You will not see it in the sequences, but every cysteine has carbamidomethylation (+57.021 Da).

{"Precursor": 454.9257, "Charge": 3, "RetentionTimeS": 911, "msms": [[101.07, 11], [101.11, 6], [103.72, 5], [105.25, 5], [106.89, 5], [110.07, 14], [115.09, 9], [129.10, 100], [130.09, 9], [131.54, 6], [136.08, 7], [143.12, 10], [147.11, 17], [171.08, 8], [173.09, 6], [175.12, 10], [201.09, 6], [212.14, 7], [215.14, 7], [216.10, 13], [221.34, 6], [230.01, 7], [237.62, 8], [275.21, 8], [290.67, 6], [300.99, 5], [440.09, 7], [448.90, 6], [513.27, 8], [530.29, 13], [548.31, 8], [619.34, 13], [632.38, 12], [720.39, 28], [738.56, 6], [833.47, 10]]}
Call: SKTNVLTASDAKK - 0.99
PTMs: none
Formula: C57H103N17O21
Error: +2.8 ppm
Matched intensity: 53%
Bonds covered: 6 of 12
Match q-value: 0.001
Protein match: Bacterial pre-peptidase domain protein (ANACAC_00641, B0MAR5)
Precursor neutral mass: 1361.755 Da
Residues whose order the peaks leave open: S1-V5, S9-A11
Assigned peaks: 101.11 = Imm-K, 129.10 = y1-H2O, 130.09 = y1-NH3, 147.11 = y1, 275.21 = y2, 513.27 = b5-NH3, 530.29 = b5, 548.31 = y5, 619.34 = y6, 720.39 = y7, 833.47 = y8

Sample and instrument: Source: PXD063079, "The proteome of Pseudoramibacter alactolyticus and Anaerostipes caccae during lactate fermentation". Species listed for the study: Anaerostipes caccae and Pseudoramibacter alactolyticus. The sample: material: cells; time: mid-exponential phase. The protease here was trypsin. The measurements used Q Exactive as the mass spectrometer and HCD for fragmentation.